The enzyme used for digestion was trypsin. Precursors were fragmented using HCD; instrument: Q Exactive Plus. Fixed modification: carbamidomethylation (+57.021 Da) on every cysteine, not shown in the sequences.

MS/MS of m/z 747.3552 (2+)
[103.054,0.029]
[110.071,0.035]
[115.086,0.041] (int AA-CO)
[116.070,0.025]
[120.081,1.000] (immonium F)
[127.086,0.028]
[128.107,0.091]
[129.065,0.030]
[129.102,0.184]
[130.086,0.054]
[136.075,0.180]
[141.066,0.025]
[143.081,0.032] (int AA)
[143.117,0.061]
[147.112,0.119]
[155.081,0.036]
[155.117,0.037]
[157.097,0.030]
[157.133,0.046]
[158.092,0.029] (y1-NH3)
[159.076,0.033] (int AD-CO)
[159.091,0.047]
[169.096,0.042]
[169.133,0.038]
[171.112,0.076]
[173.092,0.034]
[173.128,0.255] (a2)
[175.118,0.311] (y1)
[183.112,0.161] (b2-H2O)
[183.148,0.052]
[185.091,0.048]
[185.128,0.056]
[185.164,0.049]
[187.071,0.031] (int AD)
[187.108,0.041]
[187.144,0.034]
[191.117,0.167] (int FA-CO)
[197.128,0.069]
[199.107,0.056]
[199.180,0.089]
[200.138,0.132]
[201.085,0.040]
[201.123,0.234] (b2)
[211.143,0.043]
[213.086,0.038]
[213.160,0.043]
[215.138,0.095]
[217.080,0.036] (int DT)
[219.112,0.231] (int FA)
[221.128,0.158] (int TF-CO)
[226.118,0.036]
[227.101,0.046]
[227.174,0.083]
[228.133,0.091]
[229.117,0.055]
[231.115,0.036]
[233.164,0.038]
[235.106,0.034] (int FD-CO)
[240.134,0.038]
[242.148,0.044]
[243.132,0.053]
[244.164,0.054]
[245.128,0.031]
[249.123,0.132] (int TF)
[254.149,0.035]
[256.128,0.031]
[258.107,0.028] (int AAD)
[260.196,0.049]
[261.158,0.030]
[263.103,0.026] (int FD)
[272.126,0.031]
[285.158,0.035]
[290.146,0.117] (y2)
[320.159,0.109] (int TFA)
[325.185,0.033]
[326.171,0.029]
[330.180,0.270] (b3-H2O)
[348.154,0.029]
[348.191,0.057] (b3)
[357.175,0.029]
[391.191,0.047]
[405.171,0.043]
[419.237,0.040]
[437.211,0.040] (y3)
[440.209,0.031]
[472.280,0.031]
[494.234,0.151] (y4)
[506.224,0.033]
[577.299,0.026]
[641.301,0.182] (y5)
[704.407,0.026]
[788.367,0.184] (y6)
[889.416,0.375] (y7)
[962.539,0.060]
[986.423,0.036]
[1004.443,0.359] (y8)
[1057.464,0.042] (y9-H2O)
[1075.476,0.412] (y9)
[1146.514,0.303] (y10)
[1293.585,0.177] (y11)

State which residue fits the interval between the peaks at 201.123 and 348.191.
The difference is 147.068, which corresponds to phenylalanine (F), residue mass 147.068.

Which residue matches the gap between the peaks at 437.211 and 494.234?
The peaks are 57.023 apart, matching glycine (G) with residue mass 57.021.

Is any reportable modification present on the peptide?
No modifications to list.

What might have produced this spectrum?
VTFAADTFFGFDR
Match confidence: 99%

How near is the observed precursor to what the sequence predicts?
Theoretical m/z = 747.3566, thus error = -1.9 ppm.